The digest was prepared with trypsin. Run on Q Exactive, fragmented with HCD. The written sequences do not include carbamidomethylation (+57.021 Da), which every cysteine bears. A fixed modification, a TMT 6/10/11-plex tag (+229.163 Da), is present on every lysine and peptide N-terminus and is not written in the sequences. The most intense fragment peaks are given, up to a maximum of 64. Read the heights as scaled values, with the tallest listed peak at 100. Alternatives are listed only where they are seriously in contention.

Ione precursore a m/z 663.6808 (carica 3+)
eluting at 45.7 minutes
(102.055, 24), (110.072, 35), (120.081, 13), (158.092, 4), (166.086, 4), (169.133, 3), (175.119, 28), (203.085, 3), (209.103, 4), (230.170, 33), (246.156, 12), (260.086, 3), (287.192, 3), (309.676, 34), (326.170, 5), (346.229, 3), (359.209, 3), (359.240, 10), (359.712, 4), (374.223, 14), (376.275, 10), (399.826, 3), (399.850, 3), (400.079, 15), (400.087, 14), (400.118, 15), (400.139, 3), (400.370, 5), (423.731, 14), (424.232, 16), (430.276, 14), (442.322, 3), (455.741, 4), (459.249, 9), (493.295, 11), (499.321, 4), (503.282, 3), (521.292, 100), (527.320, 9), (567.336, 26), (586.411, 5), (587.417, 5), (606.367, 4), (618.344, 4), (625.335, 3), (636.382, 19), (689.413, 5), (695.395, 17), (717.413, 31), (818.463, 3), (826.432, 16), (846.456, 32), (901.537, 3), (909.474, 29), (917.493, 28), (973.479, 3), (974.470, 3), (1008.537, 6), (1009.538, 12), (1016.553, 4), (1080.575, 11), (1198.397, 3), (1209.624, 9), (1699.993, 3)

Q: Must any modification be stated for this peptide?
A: Yes - oxidation on M9.

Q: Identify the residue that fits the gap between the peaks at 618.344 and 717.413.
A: The residue matching the gap of 99.069 is valine (V), residue mass 99.068.

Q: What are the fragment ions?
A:
* 521.292 = b_3
* 110.072 = imm. H
* 230.170 = intact tag
* 846.456 = b_6
* 717.413 = b_5
* 909.474 = y_8-CH4SO
* 175.119 = y_1
* 917.493 = b_7
* 567.336 = y_5
* 102.055 = imm. E
* 695.395 = y_6
* 826.432 = y_7
* 430.276 = y_4
* 374.223 = b_2
* 120.081 = imm. F
* 246.156 = y_2
* 493.295 = a_3
* 359.240 = y_3
* 1008.537 = y_9-CH4SO
* 689.413 = a_5
* 326.170 = internal-PVE
* 158.092 = y_1-NH3
* 618.344 = b_4
* 1016.553 = b_8
* 209.103 = internal-HA
* 818.463 = a_6
* 287.192 = b_1
* 346.229 = a_2
* 973.479 = y_8
* 503.282 = b_3-H2O

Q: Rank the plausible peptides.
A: GSFPVEAVM(ox)MQHAIAR (prob. 0.95)

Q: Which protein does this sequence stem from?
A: Pyruvate kinase PKLR (Pklr, P12928), residues 411 to 426.

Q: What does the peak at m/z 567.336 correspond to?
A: The ion observed at m/z 567.336 is y_5. It represents the last 5 residues (HAIAR), charge 1+.

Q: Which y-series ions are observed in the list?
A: y1, y2, y3, y4, y5, y6, y7 and y8.

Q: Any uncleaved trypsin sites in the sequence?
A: The peptide contains none.